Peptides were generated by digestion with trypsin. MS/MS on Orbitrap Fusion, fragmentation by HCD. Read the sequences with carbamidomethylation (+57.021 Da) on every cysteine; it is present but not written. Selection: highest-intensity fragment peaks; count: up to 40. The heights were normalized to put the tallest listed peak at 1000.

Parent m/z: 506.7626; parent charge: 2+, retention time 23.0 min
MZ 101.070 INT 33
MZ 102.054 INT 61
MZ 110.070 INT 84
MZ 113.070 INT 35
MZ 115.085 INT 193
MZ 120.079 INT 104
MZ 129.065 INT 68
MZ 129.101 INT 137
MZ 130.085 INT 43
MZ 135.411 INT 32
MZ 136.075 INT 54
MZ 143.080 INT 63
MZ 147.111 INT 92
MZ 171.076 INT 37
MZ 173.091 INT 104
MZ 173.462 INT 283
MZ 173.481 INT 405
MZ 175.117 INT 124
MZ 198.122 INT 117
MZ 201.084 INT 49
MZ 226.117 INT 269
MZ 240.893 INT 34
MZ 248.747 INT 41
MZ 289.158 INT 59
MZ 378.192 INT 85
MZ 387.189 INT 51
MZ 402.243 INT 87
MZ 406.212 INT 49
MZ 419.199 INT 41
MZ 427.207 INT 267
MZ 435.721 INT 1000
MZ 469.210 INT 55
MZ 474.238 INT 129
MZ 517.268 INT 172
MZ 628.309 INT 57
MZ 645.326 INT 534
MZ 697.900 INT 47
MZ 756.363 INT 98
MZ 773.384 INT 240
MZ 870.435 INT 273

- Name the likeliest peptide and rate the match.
  AAPQQDLNR
Estimated confidence: 99%

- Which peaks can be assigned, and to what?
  {"175.117": "y1 +R", "289.158": "y2 +N", "402.243": "y3 +L", "517.268": "y4 +D", "645.326": "y5 +Q", "773.384": "y6 +Q", "870.435": "y7 +P", "435.721": "y7 2+", "143.080": "b2 +AA", "756.363": "y6-NH3", "378.192": "y6-H2O 2+", "427.207": "y7-NH3 2+", "115.085": "a2", "198.122": "PQ-CO internal", "226.117": "PQ internal", "101.070": "Imm-Q"}

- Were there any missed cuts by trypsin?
  It has none.